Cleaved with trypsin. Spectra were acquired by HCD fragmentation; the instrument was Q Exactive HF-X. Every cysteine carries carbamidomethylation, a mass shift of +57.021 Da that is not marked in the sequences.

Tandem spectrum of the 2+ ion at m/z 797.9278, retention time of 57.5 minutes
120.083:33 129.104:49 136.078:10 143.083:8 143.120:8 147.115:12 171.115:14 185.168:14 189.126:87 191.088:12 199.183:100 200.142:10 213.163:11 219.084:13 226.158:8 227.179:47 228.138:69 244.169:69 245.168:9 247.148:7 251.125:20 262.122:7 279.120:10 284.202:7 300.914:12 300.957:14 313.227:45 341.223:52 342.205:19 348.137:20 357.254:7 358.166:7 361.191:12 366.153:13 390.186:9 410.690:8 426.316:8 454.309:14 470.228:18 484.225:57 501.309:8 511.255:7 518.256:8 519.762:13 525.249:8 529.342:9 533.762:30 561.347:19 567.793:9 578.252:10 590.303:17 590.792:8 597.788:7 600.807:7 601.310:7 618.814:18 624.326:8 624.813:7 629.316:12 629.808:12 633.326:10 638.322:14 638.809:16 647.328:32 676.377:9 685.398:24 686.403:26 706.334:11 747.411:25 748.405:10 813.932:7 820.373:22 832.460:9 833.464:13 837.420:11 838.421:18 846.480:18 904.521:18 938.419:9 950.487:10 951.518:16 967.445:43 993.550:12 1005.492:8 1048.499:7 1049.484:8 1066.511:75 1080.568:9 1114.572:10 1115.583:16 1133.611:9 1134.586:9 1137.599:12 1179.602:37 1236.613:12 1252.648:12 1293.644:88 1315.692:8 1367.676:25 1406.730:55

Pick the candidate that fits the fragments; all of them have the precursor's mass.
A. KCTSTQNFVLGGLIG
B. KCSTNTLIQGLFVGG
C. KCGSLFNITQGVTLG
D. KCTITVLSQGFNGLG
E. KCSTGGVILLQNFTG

Select A (KCTSTQNFVLGGLIG).

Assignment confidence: 0.99
What each peak is: 189.126 -> y2, 529.342 -> y6, 390.186 -> b3, 706.334 -> b6, 820.373 -> b7, 410.690 -> b7^2, 967.445 -> b8, 484.225 -> b8^2, 1066.511 -> b9, 533.762 -> b9^2, 1179.602 -> b10, 590.303 -> b10^2, 1236.613 -> b11, 618.814 -> b11^2, 1293.644 -> b12, 647.328 -> b12^2, 1406.730 -> b13, 171.115 -> y2-H2O, 284.202 -> y3-H2O, 341.223 -> y4-H2O, 1048.499 -> b9-H2O, 1049.484 -> b9-NH3, 525.249 -> b9-NH3^2, 638.322 -> b12-H2O^2, 638.809 -> b12-NH3^2, 228.138 -> LGG internal, 361.191 -> NFV internal, 120.083 -> immonium F